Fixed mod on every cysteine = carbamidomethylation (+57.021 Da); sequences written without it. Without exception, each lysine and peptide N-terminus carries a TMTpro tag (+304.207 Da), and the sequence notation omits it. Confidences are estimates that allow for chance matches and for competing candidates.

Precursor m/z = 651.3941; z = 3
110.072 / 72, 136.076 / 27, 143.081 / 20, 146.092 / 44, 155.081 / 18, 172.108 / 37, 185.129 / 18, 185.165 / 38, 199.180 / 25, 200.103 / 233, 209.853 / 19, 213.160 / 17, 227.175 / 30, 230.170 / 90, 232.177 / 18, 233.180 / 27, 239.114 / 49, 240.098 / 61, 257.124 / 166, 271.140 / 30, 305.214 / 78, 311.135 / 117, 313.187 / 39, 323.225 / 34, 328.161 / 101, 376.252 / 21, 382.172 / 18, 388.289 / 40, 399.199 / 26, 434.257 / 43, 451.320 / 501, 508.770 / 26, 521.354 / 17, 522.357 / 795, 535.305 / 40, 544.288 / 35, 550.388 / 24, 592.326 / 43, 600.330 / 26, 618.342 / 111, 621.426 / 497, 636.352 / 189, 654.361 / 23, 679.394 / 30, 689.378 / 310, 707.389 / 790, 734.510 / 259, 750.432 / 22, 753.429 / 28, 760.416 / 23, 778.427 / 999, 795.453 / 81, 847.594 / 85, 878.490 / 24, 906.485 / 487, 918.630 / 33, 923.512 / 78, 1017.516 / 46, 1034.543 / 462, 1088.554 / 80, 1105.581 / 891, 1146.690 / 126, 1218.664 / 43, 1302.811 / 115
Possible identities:
  ETTAAQQALLVAK [near certain, 99%]
Calculated mass: 1951.1599 Da
Precursor mass error: +0.3 ppm
Matched intensity: 86%
Bond coverage: 12 of 12
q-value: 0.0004
Protein: Solute carrier family 12 member 7 isoform X1 (SLC12A7, A0A9F2QW73)
Organism: Python bivittatus
Measured neutral mass: 1951.160 Da
Assigned peaks: y1+ at 451.320 | y2+ at 522.357 | y3+ at 621.426 | y4+ at 734.510 | y5+ at 847.594 | y6+ at 918.630 | b1+ at 434.257 | b2+ at 535.305 | b3+ at 636.352 | b4+ at 707.389 | b5+ at 778.427 | b6+ at 906.485 | b7+ at 1034.543 | b8+ at 1105.581 | b9+ at 1218.664 | b3-H2O+ at 618.342 | b4-H2O+ at 689.378 | b5-H2O+ at 760.416 | b7-NH3+ at 1017.516 | b8-NH3+ at 1088.554 | a4+ at 679.394 | a5+ at 750.432 | a6+ at 878.490 | int(AA) at 143.081 | int(AQ-CO) at 172.108 | int(AL) at 185.129 | int(LV-CO) at 185.165 | int(LL-CO) at 199.180 | int(AQ) at 200.103 | int(LV) at 213.160 | int(LL) at 227.175 | int(QQ) at 257.124 | int(AAQ) at 271.140 | int(QAL) at 313.187 | int(AQQ) at 328.161 | int(AAQQ) at 399.199 | tag ion at 305.214

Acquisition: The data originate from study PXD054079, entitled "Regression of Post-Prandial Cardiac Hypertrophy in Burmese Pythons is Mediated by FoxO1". Material from Python bivittatus was analysed. Experimental condition: material: heart ventricle tissue; mixed: pooled feeding timepoints (TMT multiplex). The digesting enzyme was trypsin. MS used: Q Exactive HF-X. The peak lists were processed by MaxQuant, which moves fragments of known charge to their 1+ m/z.